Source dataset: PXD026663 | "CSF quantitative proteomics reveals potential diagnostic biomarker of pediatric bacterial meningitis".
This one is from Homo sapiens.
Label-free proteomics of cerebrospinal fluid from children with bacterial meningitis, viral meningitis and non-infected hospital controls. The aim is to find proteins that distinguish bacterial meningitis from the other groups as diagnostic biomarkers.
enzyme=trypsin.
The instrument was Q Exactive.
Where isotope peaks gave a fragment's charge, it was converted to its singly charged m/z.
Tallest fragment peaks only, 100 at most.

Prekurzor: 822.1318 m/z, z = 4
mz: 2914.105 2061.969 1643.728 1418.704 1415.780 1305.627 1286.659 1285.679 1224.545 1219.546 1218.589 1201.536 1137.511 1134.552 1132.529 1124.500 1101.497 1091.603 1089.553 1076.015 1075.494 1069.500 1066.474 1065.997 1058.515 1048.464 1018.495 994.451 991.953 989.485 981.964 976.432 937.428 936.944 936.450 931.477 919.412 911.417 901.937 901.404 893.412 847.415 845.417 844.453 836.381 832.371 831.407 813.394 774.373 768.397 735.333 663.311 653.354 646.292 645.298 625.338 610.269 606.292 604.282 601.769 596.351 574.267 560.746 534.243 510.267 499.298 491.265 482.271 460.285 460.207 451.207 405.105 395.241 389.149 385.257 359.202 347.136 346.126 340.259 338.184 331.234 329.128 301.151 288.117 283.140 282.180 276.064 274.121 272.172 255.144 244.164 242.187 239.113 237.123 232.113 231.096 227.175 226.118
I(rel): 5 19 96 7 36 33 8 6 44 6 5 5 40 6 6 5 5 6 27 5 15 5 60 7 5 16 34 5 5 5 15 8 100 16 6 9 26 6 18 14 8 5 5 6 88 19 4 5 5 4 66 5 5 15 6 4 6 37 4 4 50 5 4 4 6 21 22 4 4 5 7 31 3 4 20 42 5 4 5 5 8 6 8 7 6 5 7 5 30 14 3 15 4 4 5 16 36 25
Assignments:
331.234 → y3
491.265 → y4
606.292 → y5
735.333 → y6
836.381 → y7
937.428 → y8
1066.474 → y9
1137.511 → y10
1224.545 → y11
242.187 → b2
646.292 → b5
832.371 → b6
919.412 → b7
460.207 → b7++
1132.529 → b9
1219.546 → b10
610.269 → b10++
901.937 → b15++
981.964 → b16++
2061.969 → b17
1048.464 → y9-H2O
560.746 → y10-NH3++
1218.589 → y22-H2O++
901.404 → b7-H2O
1201.536 → b10-H2O
601.769 → b10-NH3++
893.412 → b15-NH3++
1065.997 → b18-H2O++
231.096 → internal ET
274.121 → internal WS
276.064 → internal C[Carbamidomethyl]D
283.140 → internal SVN-H2O
288.117 → internal SAE
301.151 → internal SVN
329.128 → internal C[Carbamidomethyl]VS-H2O
346.126 → internal TED
347.136 → internal C[Carbamidomethyl]VS
389.149 → internal EC[Carbamidomethyl]V
405.105 → internal C[Carbamidomethyl]DE
Top candidate: LKC[Carbamidomethyl]DEWSVNSVGK[Carbamidomethyl]IEC[Carbamidomethyl]VSAETTEDC[Carbamidomethyl]IAK
Match confidence: low
Other candidates: LKC[Carbamidomethyl]DEWSVNSVGKIE[Carbamidomethyl]C[Carbamidomethyl]VSAETTEDC[Carbamidomethyl]IAK, very low
The doubt is over which residue is modified.
Measured neutral mass: 3284.498 Da